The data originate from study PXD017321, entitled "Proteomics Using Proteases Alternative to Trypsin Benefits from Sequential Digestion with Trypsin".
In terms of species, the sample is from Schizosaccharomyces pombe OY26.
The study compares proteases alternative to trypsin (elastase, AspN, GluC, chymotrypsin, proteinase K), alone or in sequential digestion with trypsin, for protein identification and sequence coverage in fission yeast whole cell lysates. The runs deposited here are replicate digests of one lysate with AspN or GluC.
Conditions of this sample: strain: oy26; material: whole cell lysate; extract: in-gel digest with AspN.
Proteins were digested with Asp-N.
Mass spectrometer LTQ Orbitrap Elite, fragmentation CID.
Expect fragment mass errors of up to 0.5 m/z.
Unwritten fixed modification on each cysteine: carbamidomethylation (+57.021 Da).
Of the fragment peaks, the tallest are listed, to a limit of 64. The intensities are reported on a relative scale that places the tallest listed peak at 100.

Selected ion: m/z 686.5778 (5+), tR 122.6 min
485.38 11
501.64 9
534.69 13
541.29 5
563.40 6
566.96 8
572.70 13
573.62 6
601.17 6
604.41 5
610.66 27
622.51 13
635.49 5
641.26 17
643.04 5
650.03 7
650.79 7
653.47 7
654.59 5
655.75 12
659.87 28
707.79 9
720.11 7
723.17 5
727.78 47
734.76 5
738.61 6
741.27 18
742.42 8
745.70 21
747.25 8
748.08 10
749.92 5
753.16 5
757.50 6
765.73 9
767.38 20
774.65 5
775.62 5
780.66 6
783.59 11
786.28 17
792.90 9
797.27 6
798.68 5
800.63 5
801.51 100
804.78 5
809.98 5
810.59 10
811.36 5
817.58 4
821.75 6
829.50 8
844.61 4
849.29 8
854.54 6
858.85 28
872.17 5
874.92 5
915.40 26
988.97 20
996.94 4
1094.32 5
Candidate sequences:
1) DLSQKIMQHLDRHLIFPLLEFLSLRQTH	confident
Precursor mass error: -0.7 ppm | Share of listed intensity explained: 31% | Bonds covered: 10 of 27 | Protein match: Eukaryotic translation initiation factor 3 subunit E (int6, O94513) | Protein positions: 16-43 | Taxon: Schizosaccharomyces pombe | Observed mass: 3427.853 Da
Assigned peaks: y6 741.27, y7 854.54, y10²⁺ 622.51, y12²⁺ 727.78, y17³⁺ 707.79, y19³⁺ 783.59, y20³⁺ 829.50, b14²⁺ 858.85, b15³⁺ 610.66, b16²⁺ 988.97, b19³⁺ 767.38, y16³⁺ or b11²⁺ 655.75, y6 iso1 742.42